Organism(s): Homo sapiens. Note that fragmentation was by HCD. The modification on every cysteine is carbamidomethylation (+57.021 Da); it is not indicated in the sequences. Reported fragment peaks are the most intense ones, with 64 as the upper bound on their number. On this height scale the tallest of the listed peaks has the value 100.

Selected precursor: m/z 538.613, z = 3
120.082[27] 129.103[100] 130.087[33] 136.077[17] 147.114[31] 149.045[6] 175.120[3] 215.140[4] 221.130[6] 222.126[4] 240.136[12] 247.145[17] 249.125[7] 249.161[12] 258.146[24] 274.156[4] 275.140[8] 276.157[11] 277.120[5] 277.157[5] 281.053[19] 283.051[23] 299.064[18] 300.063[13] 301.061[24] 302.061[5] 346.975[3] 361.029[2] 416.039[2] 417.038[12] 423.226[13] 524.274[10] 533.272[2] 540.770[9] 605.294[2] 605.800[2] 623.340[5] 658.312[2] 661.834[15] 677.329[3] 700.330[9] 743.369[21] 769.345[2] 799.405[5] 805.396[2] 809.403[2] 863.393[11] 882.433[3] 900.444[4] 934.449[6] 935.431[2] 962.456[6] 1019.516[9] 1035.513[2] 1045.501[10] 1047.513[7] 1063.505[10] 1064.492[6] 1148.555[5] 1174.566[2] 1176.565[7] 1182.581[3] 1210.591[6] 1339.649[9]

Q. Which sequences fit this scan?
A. KYLEDRGEVTFEK
Est. probability: 0.99
Lower-ranked matches: none

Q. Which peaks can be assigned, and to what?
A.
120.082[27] [immonium F] 129.103[100] [y1-18] 130.087[33] [y1-17] 136.077[17] [immonium Y] 147.114[31] [y1] 149.045[6] [?] 175.120[3] [?] 215.140[4] [?] 221.130[6] [?] 222.126[4] [?] 240.136[12] [?] 247.145[17] [?] 249.125[7] [?] 249.161[12] [?] 258.146[24] [y2-18] 274.156[4] [b2-18] 275.140[8] [b2-17] 276.157[11] [y2] 277.120[5] [?] 277.157[5] [?] 281.053[19] [?] 283.051[23] [?] 299.064[18] [?] 300.063[13] [?] 301.061[24] [?] 302.061[5] [?] 346.975[3] [?] 361.029[2] [?] 416.039[2] [?] 417.038[12] [?] 423.226[13] [y3] 524.274[10] [y4] 533.272[2] [?] 540.770[9] [y9^2+] 605.294[2] [y10^2+] 605.800[2] [y10^2+ M+1] 623.340[5] [y5] 658.312[2] [?] 661.834[15] [y11^2+] 677.329[3] [?] 700.330[9] [?] 743.369[21] [y12^2+] 769.345[2] [?] 799.405[5] [?] 805.396[2] [?] 809.403[2] [y7] 863.393[11] [?] 882.433[3] [?] 900.444[4] [?] 934.449[6] [?] 935.431[2] [?] 962.456[6] [?] 1019.516[9] [?] 1035.513[2] [?] 1045.501[10] [?] 1047.513[7] [?] 1063.505[10] [y9-17] 1064.492[6] [?] 1148.555[5] [?] 1174.566[2] [b10-17] 1176.565[7] [?] 1182.581[3] [?] 1210.591[6] [?] 1339.649[9] [?]

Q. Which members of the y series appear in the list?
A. y1, y2, y3, y4, y5, y7, y9, y10, y11 and y12.

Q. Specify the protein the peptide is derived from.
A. Beta-adrenergic receptor kinase 1 (GRK2, P25098), residues 45 to 57.